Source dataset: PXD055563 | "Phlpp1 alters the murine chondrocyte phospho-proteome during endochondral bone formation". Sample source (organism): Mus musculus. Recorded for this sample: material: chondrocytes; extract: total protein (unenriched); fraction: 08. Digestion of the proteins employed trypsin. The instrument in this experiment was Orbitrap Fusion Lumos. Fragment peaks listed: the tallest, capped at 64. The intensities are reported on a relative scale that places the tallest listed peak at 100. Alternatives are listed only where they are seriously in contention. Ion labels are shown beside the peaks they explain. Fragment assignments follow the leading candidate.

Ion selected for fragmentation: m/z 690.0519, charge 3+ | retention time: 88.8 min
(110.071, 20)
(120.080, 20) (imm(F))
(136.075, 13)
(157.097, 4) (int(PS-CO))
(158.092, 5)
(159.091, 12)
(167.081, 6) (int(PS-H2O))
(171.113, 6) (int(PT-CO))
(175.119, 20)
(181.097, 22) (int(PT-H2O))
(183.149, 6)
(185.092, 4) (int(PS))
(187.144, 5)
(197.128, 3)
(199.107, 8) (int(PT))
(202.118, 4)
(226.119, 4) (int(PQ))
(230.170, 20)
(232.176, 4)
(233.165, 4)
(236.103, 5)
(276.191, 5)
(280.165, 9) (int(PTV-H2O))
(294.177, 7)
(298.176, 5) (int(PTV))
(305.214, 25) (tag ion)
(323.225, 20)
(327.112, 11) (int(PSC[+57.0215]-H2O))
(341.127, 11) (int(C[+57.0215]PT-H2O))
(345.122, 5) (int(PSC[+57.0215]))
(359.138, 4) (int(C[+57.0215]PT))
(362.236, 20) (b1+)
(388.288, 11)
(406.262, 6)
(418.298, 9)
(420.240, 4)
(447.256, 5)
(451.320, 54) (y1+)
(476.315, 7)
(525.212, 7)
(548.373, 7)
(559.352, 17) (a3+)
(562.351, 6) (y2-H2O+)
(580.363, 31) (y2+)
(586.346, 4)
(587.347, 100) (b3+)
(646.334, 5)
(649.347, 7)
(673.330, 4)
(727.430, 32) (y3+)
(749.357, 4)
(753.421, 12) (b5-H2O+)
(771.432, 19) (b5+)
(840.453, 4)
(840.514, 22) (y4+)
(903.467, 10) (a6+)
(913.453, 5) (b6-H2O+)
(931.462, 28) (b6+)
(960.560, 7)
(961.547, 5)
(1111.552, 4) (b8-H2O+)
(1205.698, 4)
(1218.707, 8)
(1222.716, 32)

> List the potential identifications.
[+304.2071]-GPQPSC[+57.0215]PTVLFEK[+304.2071]
Assignment confidence: 99%

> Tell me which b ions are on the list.
b1, b3, b5 and b6.

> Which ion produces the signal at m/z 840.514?
At m/z 840.514 the ion is y4+, which denotes the last 4 residues (LFEK), charge 1+.

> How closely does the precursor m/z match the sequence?
Referenced to the computed m/z of 690.0513, the error is +0.9 ppm.

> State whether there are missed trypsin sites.
Zero missed sites.